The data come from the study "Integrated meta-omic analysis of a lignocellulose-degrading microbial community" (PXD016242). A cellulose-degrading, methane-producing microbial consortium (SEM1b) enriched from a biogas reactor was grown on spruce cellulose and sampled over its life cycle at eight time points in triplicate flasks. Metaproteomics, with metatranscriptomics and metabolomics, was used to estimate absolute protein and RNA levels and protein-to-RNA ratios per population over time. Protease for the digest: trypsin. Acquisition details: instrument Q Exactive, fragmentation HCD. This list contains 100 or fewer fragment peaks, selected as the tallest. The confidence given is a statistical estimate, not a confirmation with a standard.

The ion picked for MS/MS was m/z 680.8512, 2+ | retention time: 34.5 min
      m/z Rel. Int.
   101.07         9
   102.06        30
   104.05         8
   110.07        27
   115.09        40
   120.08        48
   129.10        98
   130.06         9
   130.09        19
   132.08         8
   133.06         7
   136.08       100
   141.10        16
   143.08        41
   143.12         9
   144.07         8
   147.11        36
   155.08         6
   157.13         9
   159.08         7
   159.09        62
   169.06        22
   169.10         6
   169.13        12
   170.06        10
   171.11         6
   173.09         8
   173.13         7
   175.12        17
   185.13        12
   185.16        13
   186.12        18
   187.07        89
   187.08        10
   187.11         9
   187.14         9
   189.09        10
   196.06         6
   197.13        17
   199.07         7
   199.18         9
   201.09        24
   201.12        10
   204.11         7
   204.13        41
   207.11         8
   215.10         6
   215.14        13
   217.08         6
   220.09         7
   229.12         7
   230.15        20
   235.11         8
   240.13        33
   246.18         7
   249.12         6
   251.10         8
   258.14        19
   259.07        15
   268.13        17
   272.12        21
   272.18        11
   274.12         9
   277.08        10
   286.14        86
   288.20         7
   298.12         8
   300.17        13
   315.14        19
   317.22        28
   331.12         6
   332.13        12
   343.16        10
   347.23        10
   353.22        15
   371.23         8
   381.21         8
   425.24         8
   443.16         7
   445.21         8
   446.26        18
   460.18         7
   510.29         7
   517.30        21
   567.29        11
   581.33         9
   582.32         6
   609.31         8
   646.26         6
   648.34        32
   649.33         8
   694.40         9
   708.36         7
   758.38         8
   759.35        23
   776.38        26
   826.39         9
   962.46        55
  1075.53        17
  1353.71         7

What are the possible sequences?
EGVIWQMAELGK
Confidence in the match: near certain, 99%
Other contenders: none

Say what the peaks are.
y1-H2O = 129.10, b2 = 187.07, b3 = 286.14, Imm-W = 159.09, y2 = 204.13, y1 = 147.11, y6 = 648.34, a1 = 102.06, y3 = 317.22, b2-H2O = 169.06, y5 = 517.30, a3 = 258.14, y1-NH3 = 130.09, y2-H2O = 186.12, y4 = 446.26, b3-H2O = 268.13, MAE internal = 332.13, b5-H2O = 567.29, b7-H2O = 826.39, Imm-Q = 101.07, y2-NH3 = 187.11, Imm-M = 104.05, b4-H2O = 381.21, y7-H2O = 758.38, QMAE internal = 460.18, a2 = 159.08

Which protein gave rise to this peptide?
M18 family aminopeptidase (lap, B5Y7J5, Coprothermobacter proteolyticus), residues 393 to 404.

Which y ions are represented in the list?
y1, y2, y3, y4, y5 and y6.

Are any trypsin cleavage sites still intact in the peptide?
Missed sites: 0.